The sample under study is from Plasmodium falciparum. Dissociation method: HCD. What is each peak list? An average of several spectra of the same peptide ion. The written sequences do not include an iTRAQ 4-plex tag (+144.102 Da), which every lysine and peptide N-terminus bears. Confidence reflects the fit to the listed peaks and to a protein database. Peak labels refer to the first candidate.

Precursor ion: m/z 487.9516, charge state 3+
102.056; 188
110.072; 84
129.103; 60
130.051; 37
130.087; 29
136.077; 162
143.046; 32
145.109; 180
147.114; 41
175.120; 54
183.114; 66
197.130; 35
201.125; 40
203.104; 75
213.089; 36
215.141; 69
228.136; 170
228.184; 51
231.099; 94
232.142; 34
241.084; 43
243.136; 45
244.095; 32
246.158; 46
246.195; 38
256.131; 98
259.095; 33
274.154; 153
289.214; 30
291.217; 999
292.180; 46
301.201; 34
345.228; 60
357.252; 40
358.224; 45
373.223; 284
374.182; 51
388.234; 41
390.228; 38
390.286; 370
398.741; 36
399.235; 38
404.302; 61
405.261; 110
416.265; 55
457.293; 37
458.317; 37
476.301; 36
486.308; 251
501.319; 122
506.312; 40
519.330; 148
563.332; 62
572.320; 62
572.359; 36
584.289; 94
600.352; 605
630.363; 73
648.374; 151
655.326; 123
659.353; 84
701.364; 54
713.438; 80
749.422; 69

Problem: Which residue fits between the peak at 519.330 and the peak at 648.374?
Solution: Observed 129.044, residue mass 129.043, matched to glutamate (E).

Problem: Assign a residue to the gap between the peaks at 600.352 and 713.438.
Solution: The residue matching the gap of 113.086 is leucine or isoleucine (L/I), residue mass 113.084.

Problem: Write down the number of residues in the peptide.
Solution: It has 10 residues.

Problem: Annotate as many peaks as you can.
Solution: {"102.056": "imm(E)", "145.109": "intact tag", "197.130": "int IT-H2O", "203.104": "int TE-CO", "213.089": "int TE-H2O", "215.141": "int IT", "228.136": "int LN", "231.099": "int TE", "241.084": "int EE-H2O", "246.158": "a1", "259.095": "int EE", "274.154": "b1", "291.217": "y1", "345.228": "a2", "373.223": "b2", "390.286": "y2", "458.317": "a3", "486.308": "b3", "501.319": "y3-H2O", "519.330": "y3", "572.359": "a4", "600.352": "b4", "630.363": "y4-H2O", "648.374": "y4", "713.438": "b5", "749.422": "y5"}

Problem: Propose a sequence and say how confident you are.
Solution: EVLNITEEVK
Est. probability: 0.99
Lower-ranked matches: none found

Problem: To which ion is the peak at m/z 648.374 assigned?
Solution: m/z 648.374 is identified as y4, representing the last 4 residues (EEVK), charge 1+.

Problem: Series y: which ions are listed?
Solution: y1, y2, y3, y4 and y5.